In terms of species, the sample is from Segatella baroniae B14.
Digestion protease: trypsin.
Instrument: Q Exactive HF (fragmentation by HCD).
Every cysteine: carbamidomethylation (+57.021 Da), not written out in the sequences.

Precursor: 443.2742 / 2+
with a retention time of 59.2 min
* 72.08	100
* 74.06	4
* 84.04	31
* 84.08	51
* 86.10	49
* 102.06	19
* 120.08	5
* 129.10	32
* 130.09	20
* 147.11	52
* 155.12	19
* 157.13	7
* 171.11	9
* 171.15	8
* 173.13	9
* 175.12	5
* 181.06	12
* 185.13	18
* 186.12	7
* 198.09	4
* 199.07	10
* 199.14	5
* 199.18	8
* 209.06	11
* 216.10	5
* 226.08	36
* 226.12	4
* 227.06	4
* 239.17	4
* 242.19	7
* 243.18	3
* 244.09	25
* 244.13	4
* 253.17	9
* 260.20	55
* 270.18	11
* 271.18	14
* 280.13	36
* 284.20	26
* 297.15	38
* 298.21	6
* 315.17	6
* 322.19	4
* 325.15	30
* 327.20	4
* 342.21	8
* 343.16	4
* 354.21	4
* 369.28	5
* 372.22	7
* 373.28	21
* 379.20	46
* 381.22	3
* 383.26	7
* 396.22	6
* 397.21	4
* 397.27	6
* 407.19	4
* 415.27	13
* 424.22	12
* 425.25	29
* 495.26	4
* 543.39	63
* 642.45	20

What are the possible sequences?
ENVVALLK (prob. 99%)

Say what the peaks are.
imm. V	72.08
y5	543.39
y2	260.20
y1	147.11
imm. K-NH3	84.08
imm. L/I	86.10
b2-H2O	226.08
y1-H2O	129.10
imm. E-H2O	84.04
b3-H2O	325.15
int VAL	284.20
b2	244.09
y3	373.28
y6	642.45
y1-NH3	130.09
a1	102.06
int AL	185.13
b4-H2O	424.22
int VVA	270.18
int VA	171.11
int VV-CO	171.15
int VVAL	383.26
int AL-CO	157.13
y2-H2O	242.19
int ALL	298.21
a3	315.17
int VV	199.14
a2	216.10
b2-NH3	227.06
b5-H2O	495.26
b3	343.16

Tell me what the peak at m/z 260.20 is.
For m/z 260.20, the assignment is y2: the last 2 residues (LK), charge 1+.

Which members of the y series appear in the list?
y1, y2, y3, y5 and y6.